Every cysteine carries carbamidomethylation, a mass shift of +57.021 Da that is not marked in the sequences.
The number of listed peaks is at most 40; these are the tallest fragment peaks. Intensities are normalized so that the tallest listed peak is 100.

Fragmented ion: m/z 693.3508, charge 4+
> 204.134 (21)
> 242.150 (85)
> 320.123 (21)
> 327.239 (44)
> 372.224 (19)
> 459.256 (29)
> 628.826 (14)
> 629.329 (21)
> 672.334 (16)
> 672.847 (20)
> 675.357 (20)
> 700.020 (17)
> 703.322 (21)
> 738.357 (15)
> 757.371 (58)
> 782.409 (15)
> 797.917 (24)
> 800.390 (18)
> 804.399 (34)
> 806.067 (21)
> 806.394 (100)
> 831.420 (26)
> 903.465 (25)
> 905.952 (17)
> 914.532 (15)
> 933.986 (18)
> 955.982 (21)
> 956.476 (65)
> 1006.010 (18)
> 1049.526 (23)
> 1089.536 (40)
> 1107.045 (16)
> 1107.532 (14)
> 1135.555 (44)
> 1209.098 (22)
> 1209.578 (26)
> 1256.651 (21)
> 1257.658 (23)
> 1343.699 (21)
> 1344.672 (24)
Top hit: ALGIFGDSVTTDHISPAGSIKEDSPAGK 90%
Modifications: none
Precursor error: -2.9 ppm
Matched intensity: 45%
Precursor neutral mass: 2769.374 Da
What each peak is: 204.134: y2+, 242.150: b3+, 320.123: internal-FGD, 372.224: y4+, 459.256: y5+, 628.826: y13++, 629.329: y13++ iso1, 672.334: y14++, 703.322: y7+, 800.390: b24+++, 806.067: y24+++, 806.394: b16++, 831.420: y8+, 955.982: y19++, 1256.651: y13+, 1257.658: y13+ iso1, 1343.699: y14+

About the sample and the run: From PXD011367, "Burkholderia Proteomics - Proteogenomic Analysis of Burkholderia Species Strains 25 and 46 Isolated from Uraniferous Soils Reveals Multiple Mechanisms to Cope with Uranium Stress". This sample is of Burkholderia sp. H5.7(2011) origin. Conditions of this sample: strain: SRS-46; genome: SAMN08567954; material: cells; treatment: uranyl nitrate; dose: 1000 µM uranium; time: 1 day; medium: 4 M medium with 0.04% yeast extract. enzyme=trypsin. Source instrument: Q Exactive.